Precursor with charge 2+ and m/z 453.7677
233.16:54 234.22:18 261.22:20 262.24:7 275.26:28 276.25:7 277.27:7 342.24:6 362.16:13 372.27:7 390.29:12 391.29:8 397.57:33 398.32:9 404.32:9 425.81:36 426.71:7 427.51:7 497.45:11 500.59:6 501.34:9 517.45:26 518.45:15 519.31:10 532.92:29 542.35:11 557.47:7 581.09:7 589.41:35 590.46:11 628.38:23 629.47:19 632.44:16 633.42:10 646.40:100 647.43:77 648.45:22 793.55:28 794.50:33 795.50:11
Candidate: IFELEKK
Assignment confidence: fairly confident
Modified residues: none
Molecular formula: C43H71N9O12
Calculated monoisotopic mass: 905.5222 Da
Explained intensity: 41%
Backbone bonds with an ion: 5 of 6
Observed mass: 905.521 Da
Residues whose order the peaks leave open: none
Fragment matches: 233.16 is a2 | 261.22 is b2 | 275.26 is y2 | 372.27 is b3-H2O | 390.29 is b3 | 397.57 is y6++ | 404.32 is y3 | 517.45 is y4 | 632.44 is b5 | 646.40 is y5 | 793.55 is y6

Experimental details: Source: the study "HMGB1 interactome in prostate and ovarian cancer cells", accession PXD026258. Sample origin: Homo sapiens. Experimental condition: material: cancer cells. Protein digestion was performed with trypsin. Fragment spectra were generated by CID and measured on LTQ Orbitrap Velos. The fragment scans are low resolution (about ±0.5 m/z).